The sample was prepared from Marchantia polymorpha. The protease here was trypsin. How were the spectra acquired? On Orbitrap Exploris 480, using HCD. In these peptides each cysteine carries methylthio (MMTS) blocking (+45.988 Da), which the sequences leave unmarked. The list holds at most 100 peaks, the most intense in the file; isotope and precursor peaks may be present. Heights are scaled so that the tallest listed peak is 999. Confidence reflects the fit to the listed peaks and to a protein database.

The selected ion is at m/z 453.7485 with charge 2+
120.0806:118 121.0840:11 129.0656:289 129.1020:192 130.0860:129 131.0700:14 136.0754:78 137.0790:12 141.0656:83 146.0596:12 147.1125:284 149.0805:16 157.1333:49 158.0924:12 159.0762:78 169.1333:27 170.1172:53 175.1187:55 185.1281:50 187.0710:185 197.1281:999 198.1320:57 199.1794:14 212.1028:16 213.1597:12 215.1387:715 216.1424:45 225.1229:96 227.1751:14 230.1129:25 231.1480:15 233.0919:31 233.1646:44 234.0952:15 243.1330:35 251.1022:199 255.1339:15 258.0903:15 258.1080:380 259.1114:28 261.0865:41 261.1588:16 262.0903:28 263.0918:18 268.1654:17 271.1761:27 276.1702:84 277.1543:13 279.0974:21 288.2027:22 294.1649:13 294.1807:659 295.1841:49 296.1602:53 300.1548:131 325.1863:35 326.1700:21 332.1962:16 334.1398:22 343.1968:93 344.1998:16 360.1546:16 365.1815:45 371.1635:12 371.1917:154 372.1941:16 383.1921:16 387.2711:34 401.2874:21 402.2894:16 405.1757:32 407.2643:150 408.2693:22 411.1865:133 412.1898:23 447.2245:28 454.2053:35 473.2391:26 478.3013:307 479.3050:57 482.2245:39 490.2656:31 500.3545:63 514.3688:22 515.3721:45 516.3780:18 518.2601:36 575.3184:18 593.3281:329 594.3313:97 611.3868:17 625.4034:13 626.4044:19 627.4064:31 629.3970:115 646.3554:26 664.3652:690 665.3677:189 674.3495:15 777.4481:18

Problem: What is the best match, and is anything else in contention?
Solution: EIADALFK
ID confidence: 99%

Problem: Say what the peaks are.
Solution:
120.0806: imm(F)
121.0840: imm(F)+i
129.1020: y1-H2O
130.0860: y1-NH3
147.1125: y1
157.1333: internal IA-CO
159.0762: internal AD-CO
185.1281: internal IA
187.0710: internal AD
215.1387: a2
216.1424: a2+i
225.1229: b2-H2O
233.1646: internal LF-CO
243.1330: b2
258.1080: internal ADA
259.1114: internal ADA+i
261.1588: internal LF
276.1702: y2-H2O
277.1543: y2-NH3
294.1807: y2
295.1841: y2+i
296.1602: b3-H2O
300.1548: internal IAD
332.1962: internal ALF
371.1917: internal IADA
372.1941: internal IADA+i
407.2643: y3
408.2693: y3+i
411.1865: b4-H2O
412.1898: b4-H2O+i
447.2245: internal DALF
478.3013: y4
479.3050: y4+i
482.2245: b5-H2O
575.3184: y5-H2O
593.3281: y5
594.3313: y5+i
646.3554: y6-H2O
664.3652: y6
665.3677: y6+i
777.4481: y7

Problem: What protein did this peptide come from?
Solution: Sucrose-phosphate synthase (Mp_3g02650, A0AAF6AWS0), residues 655 to 662 (other genes whose proteins hold it: 1).